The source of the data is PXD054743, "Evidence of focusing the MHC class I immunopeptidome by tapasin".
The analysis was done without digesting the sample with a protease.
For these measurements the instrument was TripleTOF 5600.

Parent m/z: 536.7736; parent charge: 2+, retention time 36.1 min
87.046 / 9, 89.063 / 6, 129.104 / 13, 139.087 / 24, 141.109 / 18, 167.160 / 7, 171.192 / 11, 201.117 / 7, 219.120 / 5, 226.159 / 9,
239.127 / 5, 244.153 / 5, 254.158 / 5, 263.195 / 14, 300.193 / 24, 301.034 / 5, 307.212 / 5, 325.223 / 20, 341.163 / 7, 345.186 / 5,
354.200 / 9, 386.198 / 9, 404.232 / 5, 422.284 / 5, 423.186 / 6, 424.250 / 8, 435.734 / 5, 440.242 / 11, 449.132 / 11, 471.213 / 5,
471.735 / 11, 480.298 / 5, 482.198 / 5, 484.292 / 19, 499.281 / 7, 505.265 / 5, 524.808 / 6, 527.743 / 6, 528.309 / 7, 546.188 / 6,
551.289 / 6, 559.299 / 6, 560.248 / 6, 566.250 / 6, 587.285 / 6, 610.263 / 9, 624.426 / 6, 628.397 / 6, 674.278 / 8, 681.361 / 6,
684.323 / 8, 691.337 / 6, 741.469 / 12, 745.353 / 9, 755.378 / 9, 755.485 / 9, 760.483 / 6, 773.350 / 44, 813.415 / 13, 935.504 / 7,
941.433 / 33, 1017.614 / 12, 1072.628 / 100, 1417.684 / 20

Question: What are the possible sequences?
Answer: GEM(+15.99)DPKVPAI
Confidence: highly likely

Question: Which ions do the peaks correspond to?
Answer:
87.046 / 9 [n/a], 89.063 / 6 [n/a], 129.104 / 13 [n/a], 139.087 / 24 [n/a], 141.109 / 18 [n/a], 167.160 / 7 [n/a], 171.192 / 11 [n/a], 201.117 / 7 [n/a], 219.120 / 5 [n/a], 226.159 / 9 [n/a],
239.127 / 5 [n/a], 244.153 / 5 [n/a], 254.158 / 5 [n/a], 263.195 / 14 [n/a], 300.193 / 24 [y3], 301.034 / 5 [n/a], 307.212 / 5 [n/a], 325.223 / 20 [n/a], 341.163 / 7 [n/a], 345.186 / 5 [n/a],
354.200 / 9 [n/a], 386.198 / 9 [n/a], 404.232 / 5 [n/a], 422.284 / 5 [n/a], 423.186 / 6 [n/a], 424.250 / 8 [n/a], 435.734 / 5 [n/a], 440.242 / 11 [n/a], 449.132 / 11 [b4], 471.213 / 5 [n/a],
471.735 / 11 [n/a], 480.298 / 5 [n/a], 482.198 / 5 [n/a], 484.292 / 19 [n/a], 499.281 / 7 [n/a], 505.265 / 5 [n/a], 524.808 / 6 [n/a], 527.743 / 6 [n/a], 528.309 / 7 [n/a], 546.188 / 6 [b5],
551.289 / 6 [n/a], 559.299 / 6 [n/a], 560.248 / 6 [n/a], 566.250 / 6 [n/a], 587.285 / 6 [n/a], 610.263 / 9 [n/a], 624.426 / 6 [n/a], 628.397 / 6 [n/a], 674.278 / 8 [b6], 681.361 / 6 [n/a],
684.323 / 8 [n/a], 691.337 / 6 [n/a], 741.469 / 12 [n/a], 745.353 / 9 [a7], 755.378 / 9 [n/a], 755.485 / 9 [n/a], 760.483 / 6 [n/a], 773.350 / 44 [b7], 813.415 / 13 [n/a], 935.504 / 7 [n/a],
941.433 / 33 [b9], 1017.614 / 12 [n/a], 1072.628 / 100 [n/a], 1417.684 / 20 [n/a]

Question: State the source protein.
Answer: CREB-regulated transcription coactivator 2 (CRTC2, Q53ET0), residues 207 to 216.

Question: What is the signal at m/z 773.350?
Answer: The peak at m/z 773.350 is b7: the first 7 residues (GEMDPKV), charge 1+.